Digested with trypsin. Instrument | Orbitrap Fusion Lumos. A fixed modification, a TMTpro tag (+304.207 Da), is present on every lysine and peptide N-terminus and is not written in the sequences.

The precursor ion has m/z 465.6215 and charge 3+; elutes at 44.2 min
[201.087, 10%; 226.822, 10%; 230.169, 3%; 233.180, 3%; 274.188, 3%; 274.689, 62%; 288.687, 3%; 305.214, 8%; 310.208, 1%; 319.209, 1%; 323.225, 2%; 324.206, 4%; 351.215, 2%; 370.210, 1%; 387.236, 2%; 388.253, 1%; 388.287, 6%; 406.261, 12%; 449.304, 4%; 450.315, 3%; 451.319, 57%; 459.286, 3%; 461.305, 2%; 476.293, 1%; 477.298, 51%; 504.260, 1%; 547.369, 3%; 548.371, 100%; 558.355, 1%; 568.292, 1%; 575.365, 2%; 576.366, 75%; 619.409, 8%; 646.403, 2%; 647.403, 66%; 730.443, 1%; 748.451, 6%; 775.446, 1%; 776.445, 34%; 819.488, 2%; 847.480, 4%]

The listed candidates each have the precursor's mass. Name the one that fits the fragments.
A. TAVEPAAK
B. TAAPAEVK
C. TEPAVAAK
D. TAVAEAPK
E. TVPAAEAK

D
b and y ions matched to peaks: 5 for A, 3 for B, 2 for C, 13 for D and 2 for E.

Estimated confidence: confident
Peaks accounted for: 201.087 internal-AE, 274.689 y2^2+, 305.214 cleaved tag, 310.208 y3^2+, 406.261 b1, 449.304 a2, 451.319 y1, 459.286 b2-H2O, 477.298 b2, 548.371 y2, 558.355 b3-H2O, 576.366 b3, 619.409 y3, 647.403 b4, 730.443 y4-H2O, 748.451 y4, 776.445 b5, 819.488 y5, 847.480 b6